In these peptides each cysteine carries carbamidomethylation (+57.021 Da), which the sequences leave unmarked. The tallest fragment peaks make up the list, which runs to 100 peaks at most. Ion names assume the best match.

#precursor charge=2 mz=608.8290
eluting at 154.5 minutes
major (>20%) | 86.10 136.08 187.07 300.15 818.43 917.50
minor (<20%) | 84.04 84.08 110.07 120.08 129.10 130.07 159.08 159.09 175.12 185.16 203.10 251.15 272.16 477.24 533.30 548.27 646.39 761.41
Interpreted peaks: y1 +R (175.12) | y5 (533.30) | y6 +L (646.39) | y7 +D (761.41) | y8 +G (818.43) | y9 +V (917.50) | b2 +DA (187.07) | b3 +I (300.15) | a2 (159.08) | a3 (272.16) | L/I immonium (86.10)
Match: DAIVGDLSGLTR
Match probability: 0.99
Other contenders: none found
Molecular formula: C51H89N15O19 | Calculated monoisotopic mass: 1215.6459 Da | Precursor mass error: -2.0 ppm | Explained intensity: 80% | Taxon: Pseudomonas putida | Measured neutral mass: 1215.643 Da | Order not fixed by the main ion series: D1-A2, S8-T11

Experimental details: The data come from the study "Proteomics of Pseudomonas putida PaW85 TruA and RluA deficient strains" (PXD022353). Sample organism: Pseudomonas putida KT2440. The peptides come from proteins digested with trypsin. The mass spectrometer was LTQ Orbitrap XL.